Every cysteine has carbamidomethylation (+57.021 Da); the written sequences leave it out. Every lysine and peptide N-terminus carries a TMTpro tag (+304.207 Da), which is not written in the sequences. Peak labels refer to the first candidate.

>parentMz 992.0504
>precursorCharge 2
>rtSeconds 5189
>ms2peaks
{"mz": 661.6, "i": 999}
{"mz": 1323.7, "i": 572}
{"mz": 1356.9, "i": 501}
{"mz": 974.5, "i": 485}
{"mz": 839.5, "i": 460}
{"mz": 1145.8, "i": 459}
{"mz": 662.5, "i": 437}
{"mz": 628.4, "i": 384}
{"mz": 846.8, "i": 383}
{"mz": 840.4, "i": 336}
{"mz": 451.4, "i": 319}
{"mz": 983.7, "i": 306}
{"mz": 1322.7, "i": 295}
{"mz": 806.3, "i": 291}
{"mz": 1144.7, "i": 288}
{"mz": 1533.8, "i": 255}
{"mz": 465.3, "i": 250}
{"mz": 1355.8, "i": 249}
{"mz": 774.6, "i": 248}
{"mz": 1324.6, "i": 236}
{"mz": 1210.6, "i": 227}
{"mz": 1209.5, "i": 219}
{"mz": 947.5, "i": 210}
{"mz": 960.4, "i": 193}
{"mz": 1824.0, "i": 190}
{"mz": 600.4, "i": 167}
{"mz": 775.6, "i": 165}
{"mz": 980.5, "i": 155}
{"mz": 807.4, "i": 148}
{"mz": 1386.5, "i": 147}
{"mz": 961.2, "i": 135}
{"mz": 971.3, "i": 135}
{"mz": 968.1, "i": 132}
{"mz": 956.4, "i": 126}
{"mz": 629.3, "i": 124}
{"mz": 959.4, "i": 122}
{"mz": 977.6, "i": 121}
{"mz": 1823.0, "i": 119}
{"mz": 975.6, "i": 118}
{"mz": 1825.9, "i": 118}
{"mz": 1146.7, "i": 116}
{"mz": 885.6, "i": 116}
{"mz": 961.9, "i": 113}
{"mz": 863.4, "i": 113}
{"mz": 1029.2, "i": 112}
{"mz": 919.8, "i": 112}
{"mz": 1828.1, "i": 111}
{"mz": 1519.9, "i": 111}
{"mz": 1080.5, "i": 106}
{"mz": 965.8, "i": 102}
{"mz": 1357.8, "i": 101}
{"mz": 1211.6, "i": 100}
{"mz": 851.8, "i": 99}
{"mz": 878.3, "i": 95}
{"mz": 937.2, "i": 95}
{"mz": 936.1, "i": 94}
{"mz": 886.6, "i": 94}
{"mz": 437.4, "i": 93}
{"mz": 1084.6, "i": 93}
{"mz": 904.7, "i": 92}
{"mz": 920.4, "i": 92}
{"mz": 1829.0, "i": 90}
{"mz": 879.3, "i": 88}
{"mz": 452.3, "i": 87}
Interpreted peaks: y3 at 661.6 | b4 at 839.5 | y3 isotope at 662.5 | b2 at 628.4 | y1 at 451.4 | b9 at 1322.7 | y8 at 1144.7 | b1 at 465.3 | y10 at 1355.8 | y4 at 774.6 | b8 at 1209.5 | a2 at 600.4 | b2 isotope at 629.3 | y5-18 at 885.6 | b7 at 1080.5 | y1 isotope at 452.3
Best hit: CYPNPGSELPLK
Probability correct: 0.99
Formula: C77[13C]14H145N17[15N]4O25S
Calculated mass: 1982.0792 Da
Error: +3.5 ppm
Cleavages seen: 7 of 11
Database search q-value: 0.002
Precursor neutral mass: 1982.086 Da
Order taken from the database: P3-N4, P5-S7, P10-L11

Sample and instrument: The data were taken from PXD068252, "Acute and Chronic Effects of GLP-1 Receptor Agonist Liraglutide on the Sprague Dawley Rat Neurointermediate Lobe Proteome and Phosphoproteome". Species: Rattus norvegicus. Sample details: material: neurointermediate lobe of pituitary; strain: Sprague Dawley; fraction: 10. Digestion enzyme: trypsin. The instrument in this experiment was Orbitrap Fusion Lumos; ions were fragmented by CID. Expect fragment mass errors of up to 0.5 m/z.